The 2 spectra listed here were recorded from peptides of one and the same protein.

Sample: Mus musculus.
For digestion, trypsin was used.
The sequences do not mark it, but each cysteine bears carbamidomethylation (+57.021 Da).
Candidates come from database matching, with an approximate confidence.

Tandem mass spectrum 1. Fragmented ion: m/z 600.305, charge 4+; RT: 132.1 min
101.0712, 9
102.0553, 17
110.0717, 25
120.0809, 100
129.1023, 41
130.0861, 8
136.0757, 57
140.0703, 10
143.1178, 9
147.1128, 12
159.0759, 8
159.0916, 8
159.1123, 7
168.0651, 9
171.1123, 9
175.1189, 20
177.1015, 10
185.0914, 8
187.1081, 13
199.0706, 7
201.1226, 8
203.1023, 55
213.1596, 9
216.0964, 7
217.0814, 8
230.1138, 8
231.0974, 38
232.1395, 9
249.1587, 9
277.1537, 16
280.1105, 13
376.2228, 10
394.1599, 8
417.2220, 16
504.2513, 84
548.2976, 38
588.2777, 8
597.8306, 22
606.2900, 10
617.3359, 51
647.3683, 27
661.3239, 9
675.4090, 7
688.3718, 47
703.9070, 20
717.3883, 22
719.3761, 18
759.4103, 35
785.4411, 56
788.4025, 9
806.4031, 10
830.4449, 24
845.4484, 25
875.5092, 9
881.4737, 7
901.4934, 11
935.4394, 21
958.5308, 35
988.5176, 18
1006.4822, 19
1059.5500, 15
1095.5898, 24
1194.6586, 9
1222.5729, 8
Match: KNFESLSEAFSVASAAAALSQNR
Certainty: secure, 99%
Ions assigned: imm F at 120.0809; y4+ at 504.2513; y5+ at 617.3359; y6+ at 688.3718; y7+ at 759.4103; y8+ at 830.4449; b8+ at 935.4394; y1+ at 175.1189; b9+ at 1006.4822; y10+ at 988.5176; b6+ at 719.3761; imm E at 102.0553; y3+ at 417.2220; y11+ at 1059.5500; SV internal at 187.1081; y9+ at 901.4934; b7+ at 806.4031; b5+ at 606.2900; VA-CO internal at 143.1178; imm Q at 101.0712; VA internal at 171.1123; b12-H2O++ at 661.3239; b5-H2O+ at 588.2777; AS internal at 159.0759; ASA internal at 230.1138; b11-H2O+ at 1222.5729; SL internal at 201.1226; ES internal at 217.0814; ES-H2O internal at 199.0706; SV-CO internal at 159.1123; SQ internal at 216.0964
Apparently also in the isolation window: TEYLVVHLQGSLVEGR (3+, m/z 600.66): b2+ at 231.0974; y2+ at 232.1395; b3+ at 394.1599; y7+ at 717.3883; y8+ at 845.4484; y9+ at 958.5308; y10+ at 1095.5898; y11+ at 1194.6586

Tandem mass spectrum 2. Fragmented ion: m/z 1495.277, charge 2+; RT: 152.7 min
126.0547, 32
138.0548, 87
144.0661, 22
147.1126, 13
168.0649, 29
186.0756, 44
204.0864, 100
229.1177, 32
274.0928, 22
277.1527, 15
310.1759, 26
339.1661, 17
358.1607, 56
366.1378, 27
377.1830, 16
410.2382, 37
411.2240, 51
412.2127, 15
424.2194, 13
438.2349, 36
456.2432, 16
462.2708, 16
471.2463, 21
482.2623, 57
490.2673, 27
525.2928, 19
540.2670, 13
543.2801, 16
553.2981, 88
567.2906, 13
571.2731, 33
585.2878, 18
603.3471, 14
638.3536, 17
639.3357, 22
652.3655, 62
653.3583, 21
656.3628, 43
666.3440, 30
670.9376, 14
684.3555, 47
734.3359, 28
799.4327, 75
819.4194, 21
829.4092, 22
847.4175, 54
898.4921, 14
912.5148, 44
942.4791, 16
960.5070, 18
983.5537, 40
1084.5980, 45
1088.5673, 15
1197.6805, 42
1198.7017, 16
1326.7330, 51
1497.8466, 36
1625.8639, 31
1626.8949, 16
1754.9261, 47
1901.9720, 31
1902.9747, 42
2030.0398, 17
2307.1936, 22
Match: LDELGGVYLQFEEGLELTALFVAATYK
Certainty: secure, 99%
Ions assigned: y5+ at 553.2981; y7+ at 799.4327; y6+ at 652.3655; y4+ at 482.2623; b3+ at 358.1607; b8+ at 847.4175; y12+ at 1326.7330; y3+ at 411.2240; y16+ at 1754.9261; b7+ at 684.3555; y10+ at 1084.5980; y8+ at 912.5148; a7+ at 656.3628; y11+ at 1197.6805; y17+ 13C at 1902.9747; y9+ at 983.5537; b2+ at 229.1177; y17+ at 1901.9720; y15+ at 1625.8639; b7-H2O+ at 666.3440; y2+ at 310.1759; b8-H2O+ at 829.4092; b4+ at 471.2463; a8+ at 819.4194; b9+ at 960.5070; b6+ at 585.2878; y18+ at 2030.0398; b9-H2O+ at 942.4791; GGVY internal at 377.1830; YL internal at 277.1527; b10+ at 1088.5673; y1+ at 147.1126

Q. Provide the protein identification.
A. Dolichyl-diphosphooligosaccharide--protein glycosyltransferase subunit 2 (Rpn2, Q9DBG6).

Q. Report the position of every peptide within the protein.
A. LDELGGVYLQFEEGLELTALFVAATYK (191-217), KNFESLSEAFSVASAAAALSQNR (244-266).

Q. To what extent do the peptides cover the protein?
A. 8% (50 of 631 residues).